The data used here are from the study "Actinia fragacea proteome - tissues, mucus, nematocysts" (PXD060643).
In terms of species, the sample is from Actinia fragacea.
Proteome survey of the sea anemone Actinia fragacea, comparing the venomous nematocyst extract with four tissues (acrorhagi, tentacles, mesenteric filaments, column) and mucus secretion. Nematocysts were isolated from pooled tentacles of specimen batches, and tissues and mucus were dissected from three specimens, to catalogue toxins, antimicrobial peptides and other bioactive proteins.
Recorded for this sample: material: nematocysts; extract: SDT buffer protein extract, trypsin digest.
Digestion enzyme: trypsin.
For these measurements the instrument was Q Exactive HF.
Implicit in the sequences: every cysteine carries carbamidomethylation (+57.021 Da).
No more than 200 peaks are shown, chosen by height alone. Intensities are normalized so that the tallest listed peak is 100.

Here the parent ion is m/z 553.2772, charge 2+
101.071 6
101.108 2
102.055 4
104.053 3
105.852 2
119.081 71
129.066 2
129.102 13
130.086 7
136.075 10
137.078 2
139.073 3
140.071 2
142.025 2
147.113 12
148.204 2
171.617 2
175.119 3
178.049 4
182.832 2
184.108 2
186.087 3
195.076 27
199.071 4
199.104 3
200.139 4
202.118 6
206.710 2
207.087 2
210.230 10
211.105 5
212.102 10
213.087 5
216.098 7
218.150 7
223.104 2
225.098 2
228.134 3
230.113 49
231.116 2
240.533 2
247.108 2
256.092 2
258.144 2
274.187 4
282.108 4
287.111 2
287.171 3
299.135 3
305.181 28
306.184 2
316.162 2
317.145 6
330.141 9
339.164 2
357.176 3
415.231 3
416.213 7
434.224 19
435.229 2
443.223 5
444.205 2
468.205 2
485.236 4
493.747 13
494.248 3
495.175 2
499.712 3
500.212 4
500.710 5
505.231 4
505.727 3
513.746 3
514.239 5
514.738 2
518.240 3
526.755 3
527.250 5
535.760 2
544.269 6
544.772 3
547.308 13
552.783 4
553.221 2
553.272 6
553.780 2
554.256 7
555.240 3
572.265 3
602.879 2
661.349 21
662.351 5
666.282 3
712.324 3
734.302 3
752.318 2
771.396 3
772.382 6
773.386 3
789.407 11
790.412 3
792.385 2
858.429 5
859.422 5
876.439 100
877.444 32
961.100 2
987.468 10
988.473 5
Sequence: TQSQNLESAK (near certain)
Molecular formula: C44H76N14O19
Calculated monoisotopic mass: 1104.5411 Da
Mass error: -1.1 ppm
Share of listed intensity explained: 62%
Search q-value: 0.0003
Measured neutral mass: 1104.540 Da
Ions assigned:
  147.113 y_1
  218.150 y_2
  305.181 y_3
  434.224 y_4
  547.308 y_5
  661.349 y_6
  789.407 y_7
  876.439 y_8
  230.113 b_2
  317.145 b_3
  129.102 y_1-H2O
  130.086 y_1-NH3
  200.139 y_2-H2O
  287.171 y_3-H2O
  416.213 y_4-H2O
  771.396 y_7-H2O
  772.382 y_7-NH3
  858.429 y_8-H2O
  987.468 y_9-NH3
  493.747 y_9-H2O^2+
  212.102 b_2-H2O
  213.087 b_2-NH3
  299.135 b_3-H2O
  202.118 a_2
  544.269 parent-H2O^2+
  216.098 internal QS
  228.134 internal NL
  330.141 internal SQN
  339.164 internal NLE-H2O
  357.176 internal NLE
  443.223 internal SQNL
  444.205 internal NLES
  485.236 internal QNLE
  101.071 imm(Q)
  101.108 imm(K)
  102.055 imm(E)
  231.116 b_2 iso1
  306.184 y_3 iso1
  435.229 y_4 iso1
  494.248 y_9-H2O^2+ iso1
  544.772 parent-H2O^2+ iso1
  662.351 y_6 iso1
  773.386 y_7-NH3 iso1
  790.412 y_7 iso1
  877.444 y_8 iso1
  988.473 y_9-NH3 iso1